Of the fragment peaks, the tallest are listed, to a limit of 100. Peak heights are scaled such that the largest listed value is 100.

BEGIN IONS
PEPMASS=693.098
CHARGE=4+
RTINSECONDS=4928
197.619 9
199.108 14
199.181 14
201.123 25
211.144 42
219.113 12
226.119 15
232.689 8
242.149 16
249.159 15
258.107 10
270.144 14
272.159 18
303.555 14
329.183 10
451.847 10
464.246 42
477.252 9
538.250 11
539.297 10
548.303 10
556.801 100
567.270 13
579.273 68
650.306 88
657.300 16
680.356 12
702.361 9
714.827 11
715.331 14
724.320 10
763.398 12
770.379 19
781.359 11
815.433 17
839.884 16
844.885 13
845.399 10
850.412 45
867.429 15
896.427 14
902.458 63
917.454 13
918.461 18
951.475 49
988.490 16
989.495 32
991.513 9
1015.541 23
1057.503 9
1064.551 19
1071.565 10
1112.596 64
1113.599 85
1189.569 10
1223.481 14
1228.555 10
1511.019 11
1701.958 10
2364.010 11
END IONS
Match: FAAEHTIFASNTSSLQITSLAN(deam)STTR (0.99)
Mods: deamidation on N22
Elemental formula: C119H189N33O43
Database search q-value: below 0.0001
Measured neutral mass: 2768.363 Da
Residues the ladder does not order: F1-A2, A3-T6, S10-N11, T12-Q16, S23-R26
Fragment ions:
219.11,b2
272.16,int. SLA
329.18,int. SLQ
464.25,y4
538.25,b5-H2O
579.27,y5
650.31,y6
657.30,b6
724.32,b14-NH3^2
763.40,y7
770.38,b7
844.89,b16-NH3^2
850.41,y8
917.45,b8
918.46,y18-NH3^2
951.48,y9
988.49,b9
1057.50,b10-H2O
1064.55,y10
1189.57,b11

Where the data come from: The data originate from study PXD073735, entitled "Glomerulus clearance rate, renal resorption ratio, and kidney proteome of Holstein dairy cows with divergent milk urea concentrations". Source species: Bos taurus. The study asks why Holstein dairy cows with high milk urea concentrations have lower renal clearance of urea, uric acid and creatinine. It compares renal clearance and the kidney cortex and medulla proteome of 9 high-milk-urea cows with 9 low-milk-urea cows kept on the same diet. Conditions of this sample: strain: German Holstein; material: kidney cortex and medulla; medium: total mixed ration, 15% crude protein. The enzyme used for digestion was trypsin. MS/MS acquired on Q Exactive HF.